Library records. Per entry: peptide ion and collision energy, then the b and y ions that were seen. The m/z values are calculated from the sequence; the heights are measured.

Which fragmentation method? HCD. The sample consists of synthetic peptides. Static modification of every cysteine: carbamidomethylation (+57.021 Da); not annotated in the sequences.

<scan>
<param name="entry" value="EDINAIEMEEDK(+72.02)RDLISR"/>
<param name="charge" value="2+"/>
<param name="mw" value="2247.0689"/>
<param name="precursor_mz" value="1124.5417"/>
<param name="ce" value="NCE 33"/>
<mz>175.119 245.077 262.151 375.235 472.204 488.319 543.241 602.320 603.346 656.325 732.362 959.563 1002.507 1760.764</mz>
<y>34 28 14 14 16 79 39 14 24 9 36 41 100 23</y>
<ann>"y1" "b2" "y2" "y3" "b4" "y4" "b5" "y9++" "y5" "b6" "y11++" "y7" "y16++" "b14"</ann>
</scan>

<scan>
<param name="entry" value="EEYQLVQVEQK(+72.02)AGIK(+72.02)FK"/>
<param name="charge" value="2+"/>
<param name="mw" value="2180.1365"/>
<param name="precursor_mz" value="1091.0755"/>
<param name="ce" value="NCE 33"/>
<mz>147.113 259.092 294.181 494.297 550.214 663.298 664.403 735.440 935.556 1063.615 1192.657 1291.726 1419.784 1518.853</mz>
<y>69 51 38 100 31 28 74 69 34 28 90 66 62 50</y>
<ann>"y1" "b2" "y2" "y3" "b4" "b5" "y5" "y6" "y7" "y8" "y9" "y10" "y11" "y12"</ann>
</scan>

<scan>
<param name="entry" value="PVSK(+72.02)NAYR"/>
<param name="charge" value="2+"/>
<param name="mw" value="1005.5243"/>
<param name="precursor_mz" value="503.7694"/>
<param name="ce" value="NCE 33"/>
<mz>175.119 197.128 284.160 338.182 409.219 523.262 723.378 810.410 909.479</mz>
<y>10 16 3 3 3 12 10 100 34</y>
<ann>"y1" "b2" "b3" "y2" "y3" "y4" "y5" "y6" "y7"</ann>
</scan>

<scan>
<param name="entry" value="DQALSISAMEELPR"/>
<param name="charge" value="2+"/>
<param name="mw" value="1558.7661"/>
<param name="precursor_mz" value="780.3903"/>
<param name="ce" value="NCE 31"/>
<mz>175.119 244.093 315.130 428.214 514.298 515.246 623.329 628.330 774.381 845.419 917.440 932.451 1045.535 1288.609</mz>
<y>13 6 2 3 1 3 1 5 5 100 3 1 32 1</y>
<ann>"y1" "b2" "b3" "b4" "y4" "b5" "y11++" "b6" "y6" "y7" "b9" "y8" "y9" "b12"</ann>
</scan>